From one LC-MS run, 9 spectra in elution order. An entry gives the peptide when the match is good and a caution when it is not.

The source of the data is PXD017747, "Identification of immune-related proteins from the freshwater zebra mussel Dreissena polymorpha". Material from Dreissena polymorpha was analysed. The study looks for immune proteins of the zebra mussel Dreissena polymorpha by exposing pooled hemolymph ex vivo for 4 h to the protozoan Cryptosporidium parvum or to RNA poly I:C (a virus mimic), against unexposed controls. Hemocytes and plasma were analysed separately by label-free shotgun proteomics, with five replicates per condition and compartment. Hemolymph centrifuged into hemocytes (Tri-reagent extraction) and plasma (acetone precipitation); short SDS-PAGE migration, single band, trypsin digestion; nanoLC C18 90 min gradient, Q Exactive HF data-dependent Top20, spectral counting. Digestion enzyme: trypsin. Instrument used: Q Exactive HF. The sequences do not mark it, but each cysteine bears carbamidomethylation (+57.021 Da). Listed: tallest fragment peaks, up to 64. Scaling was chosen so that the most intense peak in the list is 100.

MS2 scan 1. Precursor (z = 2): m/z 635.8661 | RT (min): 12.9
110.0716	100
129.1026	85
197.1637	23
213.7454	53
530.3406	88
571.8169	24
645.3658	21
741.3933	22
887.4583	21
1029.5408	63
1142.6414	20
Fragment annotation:
530.3406 y(5)
645.3658 y(6)
887.4583 y(8)
1029.5408 y(10)
1142.6414 y(11)
571.8169 y(11)²⁺
741.3933 b(7)
129.1026 y(1)-H2O
Peptide: KLAAQNN[+0.9840]GIGRK (very likely, 90%)
Monoisotopic mass: 1269.7153 Da
Measured neutral mass: 1269.718 Da

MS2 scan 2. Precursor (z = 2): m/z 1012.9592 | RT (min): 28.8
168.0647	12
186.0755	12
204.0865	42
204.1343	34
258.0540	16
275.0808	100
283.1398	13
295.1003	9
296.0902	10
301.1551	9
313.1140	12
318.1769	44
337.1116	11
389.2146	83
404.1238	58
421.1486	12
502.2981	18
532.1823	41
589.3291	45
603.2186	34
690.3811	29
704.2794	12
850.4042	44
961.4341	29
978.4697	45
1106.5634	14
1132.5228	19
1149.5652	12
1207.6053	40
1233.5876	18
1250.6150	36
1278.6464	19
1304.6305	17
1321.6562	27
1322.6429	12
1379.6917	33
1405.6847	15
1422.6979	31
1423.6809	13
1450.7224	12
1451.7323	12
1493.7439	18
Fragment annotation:
204.1343 y(2)
318.1769 y(3)
389.2146 y(4)
502.2981 y(5)
589.3291 y(6)
690.3811 y(7)
850.4042 y(8)
978.4697 y(9)
1149.5652 y(10)
1250.6150 y(11)
1321.6562 y(12)
1422.6979 y(13)
1493.7439 y(14)
275.0808 b(2)
404.1238 b(3)
532.1823 b(4)
603.2186 b(5)
961.4341 y(9)-NH3
1233.5876 y(11)-NH3
1304.6305 y(12)-NH3
1405.6847 y(13)-NH3
258.0540 b(2)-NH3
Peptide: NCEQATATK[+43.0058]QCTSIANGK (very likely, 90%)
Monoisotopic mass: 2023.9051 Da
Measured neutral mass: 2023.904 Da

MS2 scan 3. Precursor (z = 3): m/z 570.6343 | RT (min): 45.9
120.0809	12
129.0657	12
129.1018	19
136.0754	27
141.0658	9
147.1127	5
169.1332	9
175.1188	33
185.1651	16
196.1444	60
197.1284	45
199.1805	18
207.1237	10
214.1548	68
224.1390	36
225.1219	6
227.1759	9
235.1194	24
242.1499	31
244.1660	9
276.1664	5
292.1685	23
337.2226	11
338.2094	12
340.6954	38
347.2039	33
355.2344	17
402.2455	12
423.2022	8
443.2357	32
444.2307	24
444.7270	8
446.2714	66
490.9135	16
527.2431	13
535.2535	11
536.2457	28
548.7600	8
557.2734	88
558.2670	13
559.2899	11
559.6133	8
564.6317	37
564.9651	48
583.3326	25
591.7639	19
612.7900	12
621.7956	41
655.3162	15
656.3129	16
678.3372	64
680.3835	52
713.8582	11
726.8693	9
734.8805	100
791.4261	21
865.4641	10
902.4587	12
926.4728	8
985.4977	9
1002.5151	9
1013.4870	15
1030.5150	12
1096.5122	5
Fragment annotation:
175.1188 y(1)
276.1664 y(2)
347.2039 y(3)
446.2714 y(4)
583.3326 y(5)
292.1685 y(5)²⁺
680.3835 y(6)
340.6954 y(6)²⁺
865.4641 y(8)
621.7956 y(11)²⁺
678.3372 y(12)²⁺
734.8805 y(13)²⁺
791.4261 y(14)²⁺
242.1499 b(2)
355.2344 b(3)
902.4587 b(8)
1030.5150 b(9)
612.7900 y(11)-H2O²⁺
224.1390 b(2)-H2O
225.1219 b(2)-NH3
337.2226 b(3)-H2O
338.2094 b(3)-NH3
1013.4870 b(9)-NH3
214.1548 a(2)
564.6317 parent-H2O³⁺
564.9651 parent-NH3³⁺
199.1805 int(LL-CO)
207.1237 int(PH-CO)
227.1759 int(LL)
235.1194 int(PH)
Peptide: QLLIEPEGQPHVATR with a sodium ion in place of a proton (+21.982 Da); the site is not settled (very likely, 90%)
Measured neutral mass: 1708.881 Da

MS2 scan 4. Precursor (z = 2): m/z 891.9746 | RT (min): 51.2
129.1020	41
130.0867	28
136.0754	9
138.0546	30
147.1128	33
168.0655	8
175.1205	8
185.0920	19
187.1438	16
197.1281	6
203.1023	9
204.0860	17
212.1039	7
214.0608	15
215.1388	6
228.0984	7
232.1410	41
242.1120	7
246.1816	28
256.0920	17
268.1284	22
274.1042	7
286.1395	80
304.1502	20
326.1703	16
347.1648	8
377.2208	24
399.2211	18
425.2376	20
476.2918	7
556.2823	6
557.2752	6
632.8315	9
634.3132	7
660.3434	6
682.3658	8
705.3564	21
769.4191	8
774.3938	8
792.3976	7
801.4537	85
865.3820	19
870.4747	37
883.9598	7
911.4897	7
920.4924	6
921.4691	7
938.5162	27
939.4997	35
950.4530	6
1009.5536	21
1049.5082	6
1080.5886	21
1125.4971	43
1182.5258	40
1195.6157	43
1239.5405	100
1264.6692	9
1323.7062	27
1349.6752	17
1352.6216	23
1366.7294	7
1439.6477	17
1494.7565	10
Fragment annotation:
147.1128 y(1)
246.1816 y(2)
377.2208 y(3)
476.2918 y(4)
801.4537 y(7)
938.5162 y(8)
1009.5536 y(9)
1080.5886 y(10)
1195.6157 y(11)
1366.7294 y(12)
203.1023 b(2)
304.1502 b(3)
774.3938 b(7)
129.1020 y(1)-H2O
130.0867 y(1)-NH3
920.4924 y(8)-H2O
1349.6752 y(12)-NH3
185.0920 b(2)-H2O
286.1395 b(3)-H2O
399.2211 b(4)-H2O
326.1703 int(PVE)
425.2376 int(PVEV)
556.2823 int(PVEVM)
Peptide: TTTIK[+43.0058]DAAHPVEVMVK (very likely, 90%)
Monoisotopic mass: 1781.9346 Da
Measured neutral mass: 1781.935 Da

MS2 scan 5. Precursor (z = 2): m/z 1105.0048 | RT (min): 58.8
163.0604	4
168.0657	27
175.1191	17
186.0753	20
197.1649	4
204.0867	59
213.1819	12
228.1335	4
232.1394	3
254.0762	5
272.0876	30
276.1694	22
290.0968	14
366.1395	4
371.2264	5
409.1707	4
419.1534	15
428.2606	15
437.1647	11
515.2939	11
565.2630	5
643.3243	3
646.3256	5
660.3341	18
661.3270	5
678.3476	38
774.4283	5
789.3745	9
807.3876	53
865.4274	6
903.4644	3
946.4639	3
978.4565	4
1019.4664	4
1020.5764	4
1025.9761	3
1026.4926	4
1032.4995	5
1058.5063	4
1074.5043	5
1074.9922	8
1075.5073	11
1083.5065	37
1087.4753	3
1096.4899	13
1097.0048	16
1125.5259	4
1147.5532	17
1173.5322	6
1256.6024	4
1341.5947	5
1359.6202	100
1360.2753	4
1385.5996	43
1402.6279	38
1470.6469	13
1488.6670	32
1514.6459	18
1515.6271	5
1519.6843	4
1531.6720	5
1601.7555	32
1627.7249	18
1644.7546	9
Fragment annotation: none made
Peptide: unassigned
Measured neutral mass: 2207.995 Da

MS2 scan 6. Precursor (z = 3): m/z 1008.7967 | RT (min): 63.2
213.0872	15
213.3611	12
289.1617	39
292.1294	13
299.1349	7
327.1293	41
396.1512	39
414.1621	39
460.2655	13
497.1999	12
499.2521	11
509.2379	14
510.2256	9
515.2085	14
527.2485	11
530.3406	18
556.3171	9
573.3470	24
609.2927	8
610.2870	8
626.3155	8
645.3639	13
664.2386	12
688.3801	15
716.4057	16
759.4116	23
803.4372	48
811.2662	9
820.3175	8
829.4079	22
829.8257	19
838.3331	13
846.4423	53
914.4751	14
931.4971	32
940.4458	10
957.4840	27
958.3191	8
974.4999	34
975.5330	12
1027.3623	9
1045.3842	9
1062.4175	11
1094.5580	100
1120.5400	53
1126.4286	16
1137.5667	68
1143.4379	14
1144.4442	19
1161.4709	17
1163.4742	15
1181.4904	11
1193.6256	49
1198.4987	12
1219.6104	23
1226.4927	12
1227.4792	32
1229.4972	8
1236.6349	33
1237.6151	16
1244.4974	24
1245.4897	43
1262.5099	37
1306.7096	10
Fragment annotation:
289.1617 y(3)
460.2655 y(4)
573.3470 y(5)
688.3801 y(6)
759.4116 y(7)
846.4423 y(8)
974.4999 y(9)
1137.5667 y(10)
1236.6349 y(11)
1161.4709 b(11)
1262.5099 b(12)
838.3331 b(16)²⁺
556.3171 y(5)-NH3
957.4840 y(9)-NH3
1120.5400 y(10)-NH3
1219.6104 y(11)-NH3
664.2386 b(7)-NH3
811.2662 b(8)-NH3
1144.4442 b(11)-NH3
1244.4974 b(12)-H2O
1245.4897 b(12)-NH3
829.8257 b(16)-NH3²⁺
213.0872 int(PD)
292.1294 int(YQ)
327.1293 int(PDN)
414.1621 int(PDNS)
527.2485 int(PDNSL)
626.3155 int(PDNSLV)
Peptide: QDGGGEHM[+15.9949]FSVTPDNSLVYQSADLK[+43.0058]GGR (toss-up, 40%)
Measured neutral mass: 3023.368 Da

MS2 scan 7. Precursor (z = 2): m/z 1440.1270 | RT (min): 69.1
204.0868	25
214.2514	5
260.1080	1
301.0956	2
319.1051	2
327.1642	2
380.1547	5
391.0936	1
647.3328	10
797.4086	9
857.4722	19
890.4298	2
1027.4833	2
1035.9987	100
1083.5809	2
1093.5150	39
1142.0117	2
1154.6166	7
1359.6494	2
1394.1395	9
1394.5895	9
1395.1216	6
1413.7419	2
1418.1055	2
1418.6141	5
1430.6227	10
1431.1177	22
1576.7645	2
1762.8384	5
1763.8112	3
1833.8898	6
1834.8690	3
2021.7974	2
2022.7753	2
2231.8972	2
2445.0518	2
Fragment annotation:
647.3328 y(5)
857.4722 y(7)
797.4086 y(13)²⁺
890.4298 y(15)²⁺
1035.9987 y(18)²⁺
1093.5150 y(19)²⁺
319.1051 b(3)
2021.7974 b(18)
2231.8972 b(20)
1083.5809 y(9)-NH3
1154.6166 y(10)-NH3
1413.7419 y(12)-NH3
1576.7645 y(13)-NH3
1762.8384 y(15)-NH3
1833.8898 y(16)-NH3
1027.4833 y(18)-NH3²⁺
1142.0117 y(20)-H2O²⁺
301.0956 b(3)-H2O
1430.6227 parent-H2O²⁺
1431.1177 parent-NH3²⁺
260.1080 int(CV)
391.0936 int(CDD)
Peptide: GTCVCDDGYAGEYCVASRPLPMMLR with an M+1 precursor (very likely, 90%)
Monoisotopic mass: 2877.2376 Da
Measured neutral mass: 2878.239 Da (M+1 peak)

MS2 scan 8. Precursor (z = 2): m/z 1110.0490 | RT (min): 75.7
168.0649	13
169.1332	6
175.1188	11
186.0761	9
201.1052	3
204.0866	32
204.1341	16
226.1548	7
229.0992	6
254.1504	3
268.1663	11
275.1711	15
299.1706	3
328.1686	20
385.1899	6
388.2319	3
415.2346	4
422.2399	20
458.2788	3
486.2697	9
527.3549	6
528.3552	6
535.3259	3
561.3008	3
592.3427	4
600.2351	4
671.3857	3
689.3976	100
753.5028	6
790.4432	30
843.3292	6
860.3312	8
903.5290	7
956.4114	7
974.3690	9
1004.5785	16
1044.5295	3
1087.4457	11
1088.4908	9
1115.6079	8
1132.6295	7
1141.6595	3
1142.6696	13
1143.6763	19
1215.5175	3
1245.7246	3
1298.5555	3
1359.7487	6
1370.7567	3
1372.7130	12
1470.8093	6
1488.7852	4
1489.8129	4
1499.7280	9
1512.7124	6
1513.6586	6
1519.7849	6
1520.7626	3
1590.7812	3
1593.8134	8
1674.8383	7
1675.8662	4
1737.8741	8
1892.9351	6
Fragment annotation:
204.1341 y(2)
275.1711 y(3)
422.2399 y(4)
535.3259 y(5)
592.3427 y(6)
689.3976 y(7)
790.4432 y(8)
903.5290 y(9)
1004.5785 y(10)
1132.6295 y(11)
1245.7246 y(12)
1359.7487 y(13)
1488.7852 y(14)
1674.8383 y(16)
1044.5295 y(20)²⁺
229.0992 b(2)
328.1686 b(3)
385.1899 b(4)
860.3312 b(8)
974.3690 b(9)
1087.4457 b(10)
1215.5175 b(11)
1115.6079 y(11)-NH3
671.3857 y(13)-H2O²⁺
1470.8093 y(14)-H2O
1298.5555 b(12)-H2O
1513.6586 b(14)-NH3
201.1052 a(2)
254.1504 int(PVG)
268.1663 int(PGL)
415.2346 int(PGLF)
486.2697 int(PGLFA)
Peptide: MPVGCGEQ[+0.9840]NIQTLTPGLFAGK (very likely, 95%)
Monoisotopic mass: 2218.0762 Da
Measured neutral mass: 2218.083 Da

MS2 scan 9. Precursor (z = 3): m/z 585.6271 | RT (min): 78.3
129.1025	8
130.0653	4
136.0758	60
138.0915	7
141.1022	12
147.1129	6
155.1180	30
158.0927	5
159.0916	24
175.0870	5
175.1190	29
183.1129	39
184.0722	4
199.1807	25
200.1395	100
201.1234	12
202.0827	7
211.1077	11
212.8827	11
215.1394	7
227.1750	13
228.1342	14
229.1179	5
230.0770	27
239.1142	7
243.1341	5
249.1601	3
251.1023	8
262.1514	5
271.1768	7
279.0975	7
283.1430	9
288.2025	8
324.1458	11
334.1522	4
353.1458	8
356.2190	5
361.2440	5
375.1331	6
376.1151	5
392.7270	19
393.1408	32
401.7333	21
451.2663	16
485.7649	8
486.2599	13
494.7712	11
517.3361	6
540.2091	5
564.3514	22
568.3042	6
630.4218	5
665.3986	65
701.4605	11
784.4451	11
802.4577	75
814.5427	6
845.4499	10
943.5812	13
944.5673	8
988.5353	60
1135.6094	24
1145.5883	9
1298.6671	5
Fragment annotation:
175.1190 y(1)
288.2025 y(2)
451.2663 y(3)
564.3514 y(4)
665.3986 y(5)
802.4577 y(6)
401.7333 y(6)²⁺
988.5353 y(7)
494.7712 y(7)²⁺
1135.6094 y(8)
568.3042 y(8)²⁺
1298.6671 y(9)
228.1342 b(2)
158.0927 y(1)-NH3
271.1768 y(2)-NH3
784.4451 y(6)-H2O
392.7270 y(6)-H2O²⁺
485.7649 y(7)-H2O²⁺
486.2599 y(7)-NH3²⁺
211.1077 b(2)-NH3
200.1395 a(2)
202.0827 int(ND-CO)
215.1394 int(TL)
230.0770 int(ND)
239.1142 int(HT)
251.1023 int(DY-CO)
279.0975 int(DY)
324.1458 int(WH)
334.1522 int(FW)
393.1408 int(NDY)
540.2091 int(NDYF)
136.0758 imm Y
159.0916 imm W
Peptide: NLNDYFWHTLYIR (likely, 75%)
Measured neutral mass: 1753.859 Da